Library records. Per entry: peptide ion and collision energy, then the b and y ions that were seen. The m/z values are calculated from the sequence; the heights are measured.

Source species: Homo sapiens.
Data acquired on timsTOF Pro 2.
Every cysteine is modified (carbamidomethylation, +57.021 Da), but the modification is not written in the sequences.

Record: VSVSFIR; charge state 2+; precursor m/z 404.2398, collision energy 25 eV
288.20|10.5% "y2"
435.27|10.3% "y3"
520.28|3.4% "b5"
522.30|32.0% "y4"
621.37|42.0% "y5"
708.40|100.0% "y6"

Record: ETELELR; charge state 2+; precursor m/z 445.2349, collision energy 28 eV
231.10|9.6% "b2"
288.20|59.0% "y2"
417.25|75.9% "y3"
530.33|100.0% "y4"
659.37|98.4% "y5"
760.42|38.7% "y6"

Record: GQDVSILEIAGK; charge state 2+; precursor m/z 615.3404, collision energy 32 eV
275.17|55.2% "y3"
301.11|81.8% "b3"
388.26|26.6% "y4"
400.18|39.2% "b4"
487.21|39.2% "b5"
517.30|56.0% "y5"
600.30|65.0% "b6"
630.38|60.2% "y6"
713.38|45.5% "b7"
743.47|42.0% "y7"
830.50|98.6% "y8"
929.57|7.0% "y9"
955.51|26.6% "b9"
1044.59|100.0% "y10"

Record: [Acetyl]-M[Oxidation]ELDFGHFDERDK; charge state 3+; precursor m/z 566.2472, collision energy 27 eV
274.15|24.4% "y4^2+"
319.10|11.8% "b2"
405.19|23.7% "y6^2+"
418.24|16.1% "y3"
502.23|25.7% "y8^2+"
547.28|11.6% "y4"
575.77|16.6% "y9^2+"
633.28|34.5% "y10^2+"
662.31|20.7% "y5"
689.82|63.0% "y11^2+"
754.34|100.0% "y12^2+"
809.38|14.4% "y6"
946.44|12.3% "y7"
1003.46|14.1% "y8"
1150.53|10.1% "y9"

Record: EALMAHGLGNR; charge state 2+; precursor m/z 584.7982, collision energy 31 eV
314.17|40.7% "b3"
346.18|51.8% "y3"
445.21|23.8% "b4"
459.27|32.6% "y4"
516.25|48.3% "b5"
516.29|100.0% "y5"
653.31|13.4% "b6"
653.35|48.8% "y6"
710.33|18.0% "b7"
724.38|54.6% "y7"
823.41|23.3% "b8"
855.43|52.9% "y8"
968.51|23.8% "y9"
1039.55|5.8% "y10"

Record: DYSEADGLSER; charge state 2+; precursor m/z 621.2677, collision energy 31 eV
279.10|16.0% "b2"
366.13|8.8% "b3"
391.19|22.4% "y3"
495.17|16.0% "b4"
504.28|10.6% "y4"
561.30|23.5% "y5"
566.21|19.4% "b5"
676.33|100.0% "y6"
681.24|7.9% "b6"
738.26|9.7% "b7"
747.36|66.8% "y7"
851.34|6.6% "b8"
876.41|65.7% "y8"
938.37|4.5% "b9"
963.44|38.6% "y9"